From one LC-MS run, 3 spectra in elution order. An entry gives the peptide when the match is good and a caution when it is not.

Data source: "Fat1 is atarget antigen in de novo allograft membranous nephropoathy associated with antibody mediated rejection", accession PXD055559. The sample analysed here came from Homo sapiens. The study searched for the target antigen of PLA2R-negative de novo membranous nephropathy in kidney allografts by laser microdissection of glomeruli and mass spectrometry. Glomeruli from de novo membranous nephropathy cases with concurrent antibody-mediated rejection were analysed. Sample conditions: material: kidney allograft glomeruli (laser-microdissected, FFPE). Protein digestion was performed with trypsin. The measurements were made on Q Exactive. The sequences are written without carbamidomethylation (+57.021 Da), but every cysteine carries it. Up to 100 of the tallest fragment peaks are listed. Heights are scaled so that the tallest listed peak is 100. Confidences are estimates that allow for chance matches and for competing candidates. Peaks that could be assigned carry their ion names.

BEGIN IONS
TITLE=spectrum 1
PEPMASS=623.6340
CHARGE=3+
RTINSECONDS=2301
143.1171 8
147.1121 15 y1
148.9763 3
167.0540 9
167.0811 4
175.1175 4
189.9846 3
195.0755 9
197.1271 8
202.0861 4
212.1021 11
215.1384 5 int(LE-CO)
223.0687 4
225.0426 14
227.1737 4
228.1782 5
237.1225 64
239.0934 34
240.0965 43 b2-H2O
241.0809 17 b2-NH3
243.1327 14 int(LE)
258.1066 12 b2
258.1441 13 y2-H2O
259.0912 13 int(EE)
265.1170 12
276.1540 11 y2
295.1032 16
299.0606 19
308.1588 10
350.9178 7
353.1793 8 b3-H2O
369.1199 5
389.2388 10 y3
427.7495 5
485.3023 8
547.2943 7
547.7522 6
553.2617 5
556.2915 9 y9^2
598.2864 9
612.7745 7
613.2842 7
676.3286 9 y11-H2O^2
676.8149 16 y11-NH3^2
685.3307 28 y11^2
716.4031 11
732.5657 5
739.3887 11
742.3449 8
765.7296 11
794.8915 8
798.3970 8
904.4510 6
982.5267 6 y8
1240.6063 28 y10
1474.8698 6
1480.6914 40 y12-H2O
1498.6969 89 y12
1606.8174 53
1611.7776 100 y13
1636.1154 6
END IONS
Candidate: EQLEEEEEAK[+14.0157]HNLEK (70%) / EQLEEEEE[+14.0157]AKHNLEK (15%)
Taxon: Homo sapiens

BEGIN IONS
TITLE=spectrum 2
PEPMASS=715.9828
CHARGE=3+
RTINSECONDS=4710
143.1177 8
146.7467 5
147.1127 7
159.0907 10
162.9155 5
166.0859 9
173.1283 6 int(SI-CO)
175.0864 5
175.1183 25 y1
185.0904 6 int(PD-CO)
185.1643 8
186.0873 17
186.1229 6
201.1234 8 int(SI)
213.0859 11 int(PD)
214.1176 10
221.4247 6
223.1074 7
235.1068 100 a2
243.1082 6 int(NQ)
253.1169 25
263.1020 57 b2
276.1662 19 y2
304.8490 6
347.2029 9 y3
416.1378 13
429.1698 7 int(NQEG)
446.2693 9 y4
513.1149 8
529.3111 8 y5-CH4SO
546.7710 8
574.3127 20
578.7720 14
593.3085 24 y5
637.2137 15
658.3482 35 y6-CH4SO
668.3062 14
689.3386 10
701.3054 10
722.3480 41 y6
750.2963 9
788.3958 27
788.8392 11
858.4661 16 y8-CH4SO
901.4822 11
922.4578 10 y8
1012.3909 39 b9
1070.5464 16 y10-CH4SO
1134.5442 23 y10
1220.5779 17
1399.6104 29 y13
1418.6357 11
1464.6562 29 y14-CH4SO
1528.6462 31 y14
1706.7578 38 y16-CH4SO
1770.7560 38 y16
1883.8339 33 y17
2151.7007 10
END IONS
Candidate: DFLNQEGADPDSIEM[+15.9949]VATR and a sodium ion in place of a proton (+21.982 Da), position not fixed by the fragments (90%)
Taxon: Homo sapiens

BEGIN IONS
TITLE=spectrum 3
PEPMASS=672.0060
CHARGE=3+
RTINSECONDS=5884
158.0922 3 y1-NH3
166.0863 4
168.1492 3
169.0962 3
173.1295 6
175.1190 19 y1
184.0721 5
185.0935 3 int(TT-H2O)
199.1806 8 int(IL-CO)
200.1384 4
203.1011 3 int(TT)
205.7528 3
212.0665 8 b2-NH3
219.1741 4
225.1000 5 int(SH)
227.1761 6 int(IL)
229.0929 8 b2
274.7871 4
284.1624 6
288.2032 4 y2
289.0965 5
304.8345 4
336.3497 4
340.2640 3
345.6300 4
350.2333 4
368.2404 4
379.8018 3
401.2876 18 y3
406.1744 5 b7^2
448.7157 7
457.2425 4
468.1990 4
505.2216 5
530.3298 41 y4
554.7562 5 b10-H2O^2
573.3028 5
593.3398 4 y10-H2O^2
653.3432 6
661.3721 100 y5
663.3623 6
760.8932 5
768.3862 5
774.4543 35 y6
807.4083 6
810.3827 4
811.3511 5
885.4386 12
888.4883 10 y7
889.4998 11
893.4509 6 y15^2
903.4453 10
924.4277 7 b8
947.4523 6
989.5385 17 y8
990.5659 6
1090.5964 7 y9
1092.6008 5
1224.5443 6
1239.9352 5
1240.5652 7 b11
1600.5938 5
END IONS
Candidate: NNK[+27.9949]DSHSLTTNIMEILR (90%)
Theoretical neutral mass: 2012.9949 Da
Taxon: Homo sapiens